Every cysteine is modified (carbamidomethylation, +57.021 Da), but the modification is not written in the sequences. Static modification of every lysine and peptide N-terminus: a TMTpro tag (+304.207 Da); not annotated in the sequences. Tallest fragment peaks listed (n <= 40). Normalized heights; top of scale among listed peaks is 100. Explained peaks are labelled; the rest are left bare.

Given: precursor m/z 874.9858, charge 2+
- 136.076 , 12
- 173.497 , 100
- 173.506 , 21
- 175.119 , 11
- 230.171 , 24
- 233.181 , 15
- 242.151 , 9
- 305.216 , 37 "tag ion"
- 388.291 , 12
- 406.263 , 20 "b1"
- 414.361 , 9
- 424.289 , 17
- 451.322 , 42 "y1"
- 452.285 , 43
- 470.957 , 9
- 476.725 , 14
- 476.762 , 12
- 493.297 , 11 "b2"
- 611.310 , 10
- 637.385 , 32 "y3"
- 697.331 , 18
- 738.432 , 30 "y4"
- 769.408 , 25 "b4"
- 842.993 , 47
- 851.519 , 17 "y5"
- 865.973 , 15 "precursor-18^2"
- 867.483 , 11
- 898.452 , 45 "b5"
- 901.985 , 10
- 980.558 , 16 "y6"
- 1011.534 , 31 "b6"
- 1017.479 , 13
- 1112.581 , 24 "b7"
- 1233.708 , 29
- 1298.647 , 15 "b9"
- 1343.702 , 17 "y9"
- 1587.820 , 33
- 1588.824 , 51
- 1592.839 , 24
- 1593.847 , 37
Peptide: TSFEELTGEK, 0.99
Molecular formula: C65[13C]14H127N13[15N]4O26
Mass error: +4.6 ppm
Explained intensity: 39%
Bond coverage: 7 of 9
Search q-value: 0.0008
Taxon: Mus musculus
Order not shown by the fragments: F3-E4, G8-E9

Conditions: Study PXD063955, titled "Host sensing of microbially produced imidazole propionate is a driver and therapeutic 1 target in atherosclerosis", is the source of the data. Taxon: Mus musculus. Proteins were subjected to digestion with trypsin. Instrument used: Orbitrap Fusion. Fragmentation used: HCD.